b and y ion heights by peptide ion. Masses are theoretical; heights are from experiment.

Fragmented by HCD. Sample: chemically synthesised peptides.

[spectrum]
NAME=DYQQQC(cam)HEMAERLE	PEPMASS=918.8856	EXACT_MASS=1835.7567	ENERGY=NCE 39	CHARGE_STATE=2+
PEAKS
148.060 [280] y1
261.145 [111] y2
279.098 [575] b2
407.156 [406] b3
417.246 [565] y3
535.215 [167] b4
546.288 [310] y4
617.325 [412] y5
663.273 [109] b5
748.366 [1000] y6
877.408 [777] y7
1014.467 [684] y8
1174.498 [464] y9
1302.557 [175] y10
1430.615 [186] y11

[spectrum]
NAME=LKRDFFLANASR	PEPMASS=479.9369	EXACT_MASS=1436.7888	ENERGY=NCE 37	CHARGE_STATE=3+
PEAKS
175.119 [193] y1
257.161 [19] b4++
262.151 [86] y2
330.695 [50] b5++
333.188 [171] y3
398.287 [28] b3
404.229 [71] b6++
447.231 [510] y4
460.771 [17] b7++
496.290 [18] b8++
513.314 [127] b4
518.268 [1000] y5
598.812 [53] y10++
631.352 [326] y6
660.383 [160] b5
662.860 [76] y11++
778.421 [37] y7
807.451 [313] b6
920.535 [45] b7
925.489 [13] y8
991.572 [17] b8

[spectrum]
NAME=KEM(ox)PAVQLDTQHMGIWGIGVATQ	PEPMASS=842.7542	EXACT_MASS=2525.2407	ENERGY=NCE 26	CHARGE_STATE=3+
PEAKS
147.076 [1000] y1
248.124 [904] y2
319.161 [281] y3
405.180 [75] b3
457.244 [136] b8++
475.251 [160] y5
588.335 [55] y6
645.357 [58] y7
672.339 [90] b6
697.840 [78] b12++
763.361 [93] b13++
791.871 [133] b14++
800.397 [101] b7
831.436 [177] y8
848.413 [428] b15++
927.962 [57] y17++
941.453 [266] b16++
969.964 [687] b17++
1013.015 [117] y19++
1026.506 [558] b18++
1028.508 [85] b9
1055.016 [767] b19++
1104.551 [569] b20++
1140.069 [391] b21++
1190.593 [195] b22++

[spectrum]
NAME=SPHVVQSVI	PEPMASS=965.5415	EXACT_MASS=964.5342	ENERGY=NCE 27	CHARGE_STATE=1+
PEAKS
322.151 [441] b3
421.219 [656] b4
520.288 [533] b5
648.346 [487] b6
735.378 [399] b7
781.457 [1000] y7
834.447 [417] b8

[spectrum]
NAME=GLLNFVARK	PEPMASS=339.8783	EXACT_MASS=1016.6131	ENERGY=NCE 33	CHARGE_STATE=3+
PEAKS
147.113 [114] y1
171.113 [196] b2
237.163 [18] y4++
284.197 [18] b3
303.214 [98] y2
310.698 [54] y5++
367.719 [54] y6++
374.251 [792] y3
398.240 [19] b4
424.261 [35] y7++
473.319 [937] y4
620.388 [1000] y5
734.431 [697] y6

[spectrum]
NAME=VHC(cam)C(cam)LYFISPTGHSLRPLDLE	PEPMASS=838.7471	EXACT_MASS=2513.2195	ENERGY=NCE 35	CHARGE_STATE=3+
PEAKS
148.060 [72] y1
237.135 [1000] b2
397.165 [253] b3
489.255 [24] y4
540.296 [61] y9++
557.196 [136] b4
568.807 [26] y10++
586.308 [81] y5
667.857 [121] y12++
670.280 [253] b5
711.373 [75] y13++
742.409 [84] y6
833.343 [378] b6
841.449 [32] y15++
855.493 [158] y7
922.981 [18] y16++
942.525 [436] y8
980.412 [161] b7
1079.584 [140] y9
1093.496 [24] b8
1136.606 [205] y10
1180.528 [23] b9
1237.654 [162] y11
1334.706 [465] y12
1421.738 [315] y13
1534.822 [116] y14
1681.891 [57] y15

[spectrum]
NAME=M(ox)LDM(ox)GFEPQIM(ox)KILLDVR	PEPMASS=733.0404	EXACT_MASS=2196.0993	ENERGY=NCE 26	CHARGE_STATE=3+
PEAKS
175.119 [41] y1
261.127 [406] b2
274.187 [1000] y2
376.154 [216] b3
389.214 [58] y3
428.784 [13] y7++
502.298 [143] y4
502.302 [143] y8++
523.189 [120] b4
558.844 [43] y9++
580.211 [23] b5
615.382 [98] y5
671.400 [669] y11++
735.921 [227] y12++
791.869 [81] b13++
809.455 [130] y13++
837.966 [469] y14++
848.411 [69] b14++
856.322 [157] b7
856.561 [21] y7
911.484 [345] y15++
962.467 [273] b16++
968.997 [872] y16++
1003.597 [66] y8
1025.539 [82] y17++
1341.792 [15] y11

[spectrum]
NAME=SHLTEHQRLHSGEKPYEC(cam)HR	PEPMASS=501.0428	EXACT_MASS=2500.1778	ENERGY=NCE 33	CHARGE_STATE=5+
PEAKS
175.119 [304] y1
225.098 [1000] b2
236.608 [70] y3++
312.178 [127] y2
338.182 [176] b3
421.524 [76] y10+++
431.187 [380] y6++
439.230 [88] b4
472.209 [344] y3
495.235 [254] y7++
495.249 [254] b8++
504.915 [62] b13+++
556.939 [65] y13+++
568.273 [101] b5
588.267 [217] y9++
599.625 [302] y14+++
601.251 [383] y4
631.783 [197] y10++
634.319 [93] b16+++
645.311 [231] y15+++
663.837 [103] b11++
677.333 [64] b17+++
688.326 [144] y16+++
692.347 [83] b12++
722.008 [127] y17+++
756.854 [82] y12++
756.869 [82] b13++
764.314 [248] y5
861.367 [505] y6

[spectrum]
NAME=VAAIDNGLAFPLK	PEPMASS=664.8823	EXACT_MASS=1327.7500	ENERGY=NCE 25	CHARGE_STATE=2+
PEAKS
147.113 [75] y1
171.113 [475] b2
242.150 [609] b3
260.197 [32] y2
355.234 [136] b4
357.250 [640] y3
470.261 [76] b5
487.769 [8] y9++
504.318 [238] y4
544.311 [67] y10++
575.355 [180] y5
579.830 [149] y11++
584.304 [42] b6
615.348 [79] y12++
641.325 [24] b7
688.439 [64] y6
745.461 [186] y7
754.409 [24] b8
825.446 [51] b9
859.504 [238] y8
972.515 [58] b10
974.531 [1000] y9
1069.568 [6] b11
1087.615 [359] y10
1158.652 [413] y11
1182.652 [13] b12
1229.689 [89] y12

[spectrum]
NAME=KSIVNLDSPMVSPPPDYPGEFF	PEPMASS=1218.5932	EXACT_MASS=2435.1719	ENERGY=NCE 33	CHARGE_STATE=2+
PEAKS
166.086 [69] y1
216.134 [19] b2
313.155 [134] y2
329.218 [30] b3
428.287 [72] b4
442.197 [7] y3
499.219 [12] y4
542.330 [26] b5
596.271 [1000] y5
655.414 [114] b6
759.335 [270] y6
770.441 [215] b7
857.473 [201] b8
954.525 [21] b9
971.415 [90] y8
1068.467 [404] y9
1085.566 [86] b10
1165.520 [618] y10
1184.634 [198] b11
1252.552 [71] y11
1271.666 [265] b12
1368.719 [26] b13

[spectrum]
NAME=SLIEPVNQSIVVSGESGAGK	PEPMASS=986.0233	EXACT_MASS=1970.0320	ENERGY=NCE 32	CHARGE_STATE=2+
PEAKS
147.113 [50] y1
201.123 [1000] b2
204.134 [183] y2
275.171 [105] y3
314.207 [585] b3
332.193 [196] y4
419.225 [388] y5
443.250 [204] b4
540.303 [62] b5
548.267 [80] y6
605.289 [383] y7
692.321 [928] y8
753.414 [27] b7
764.902 [404] y16++
791.389 [855] y9
881.473 [33] b8
890.458 [855] y10
968.505 [39] b9
1003.542 [292] y11
1081.589 [25] b10
1090.574 [595] y12
1218.632 [226] y13
1332.675 [426] y14
1431.744 [109] y15
1528.797 [767] y16
1657.839 [83] y17

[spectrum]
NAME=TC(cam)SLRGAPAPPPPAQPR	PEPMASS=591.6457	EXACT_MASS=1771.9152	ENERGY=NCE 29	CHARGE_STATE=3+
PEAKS
175.119 [11] y1
262.086 [26] b2
272.172 [13] y2
284.664 [29] y5++
333.190 [252] y6++
373.684 [74] b7++
381.716 [331] y7++
422.211 [76] b8++
430.243 [930] y8++
457.729 [171] b9++
506.256 [201] b10++
554.782 [86] b11++
568.320 [180] y5
603.308 [16] b12++
618.303 [9] b5
656.368 [5] y13++
665.373 [584] y6
675.324 [8] b6
712.910 [5] y14++
746.361 [126] b7
756.426 [62] y15++
762.426 [638] y7
836.441 [6] y16++
843.414 [30] b8
859.478 [141] y8
914.451 [1000] b9
930.516 [16] y9
1011.504 [38] b10
1027.568 [5] y10

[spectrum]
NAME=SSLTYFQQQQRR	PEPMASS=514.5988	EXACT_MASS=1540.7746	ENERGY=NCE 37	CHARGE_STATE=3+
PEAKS
175.071 [129] b2
175.119 [138] y1
288.155 [12] b3
294.172 [2] y4++
331.220 [7] y2
358.202 [21] y5++
389.203 [16] b4
422.231 [65] y6++
459.279 [8] y3
495.765 [290] y7++
577.297 [549] y8++
587.337 [9] y4
627.821 [1000] y9++
684.363 [413] y10++
715.396 [15] y5
727.879 [87] y11++
843.454 [10] y6
990.523 [9] y7
1153.586 [2] y8

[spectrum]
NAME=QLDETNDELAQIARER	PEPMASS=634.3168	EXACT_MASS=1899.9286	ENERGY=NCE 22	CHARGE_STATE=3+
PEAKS
242.150 [140] b2
422.243 [32] y7++
543.307 [45] y9++
600.820 [167] y10++
657.842 [648] y11++
708.365 [989] y12++
772.887 [365] y13++
830.400 [1000] y14++
886.942 [89] y15++